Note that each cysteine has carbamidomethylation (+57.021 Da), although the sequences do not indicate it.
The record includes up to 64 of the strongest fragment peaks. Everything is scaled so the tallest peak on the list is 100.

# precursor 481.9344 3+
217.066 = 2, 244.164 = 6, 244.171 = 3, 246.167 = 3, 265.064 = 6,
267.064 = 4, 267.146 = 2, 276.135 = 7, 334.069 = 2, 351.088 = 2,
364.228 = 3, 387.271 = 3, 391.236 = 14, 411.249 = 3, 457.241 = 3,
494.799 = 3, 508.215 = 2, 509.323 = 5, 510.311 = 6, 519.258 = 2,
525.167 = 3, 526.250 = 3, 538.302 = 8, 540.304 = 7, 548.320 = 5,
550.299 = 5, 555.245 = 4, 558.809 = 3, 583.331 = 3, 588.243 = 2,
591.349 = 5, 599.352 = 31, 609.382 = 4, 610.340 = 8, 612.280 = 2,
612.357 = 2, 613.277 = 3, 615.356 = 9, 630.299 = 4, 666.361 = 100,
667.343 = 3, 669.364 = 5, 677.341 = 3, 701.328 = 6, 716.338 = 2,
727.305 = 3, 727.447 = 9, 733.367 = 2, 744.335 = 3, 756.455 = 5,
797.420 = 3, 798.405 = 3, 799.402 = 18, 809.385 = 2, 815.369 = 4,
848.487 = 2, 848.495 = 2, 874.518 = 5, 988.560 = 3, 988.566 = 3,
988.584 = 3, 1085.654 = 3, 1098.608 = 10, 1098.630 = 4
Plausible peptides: {"DVLQNFKPDVIR": 0.99}
Molecular formula: C65H106N18O19 | Calculated mass: 1442.7882 Da | Precursor mass error: -4.7 ppm | Bonds covered: 7 of 11 | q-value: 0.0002 | Residues the ladder does not order: D1-V2, P8-D9, V10-R12
Ion assignments:
m/z 387.271: y3
m/z 599.352: y5
m/z 727.447: y6
m/z 364.228: y6^2
m/z 874.518: y7
m/z 988.560: y8
m/z 558.809: y9^2
m/z 615.356: y10^2
m/z 1098.608: y9-H2O
m/z 550.299: y9-NH3^2

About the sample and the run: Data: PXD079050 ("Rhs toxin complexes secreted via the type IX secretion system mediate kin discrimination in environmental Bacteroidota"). Species sampled: Chryseobacterium nematophagum. The sample: material: culture supernatant (secreted proteins); genotype: wild type; time: overnight culture; extract: TCA precipitation. enzyme=trypsin. Measured on timsTOF HT.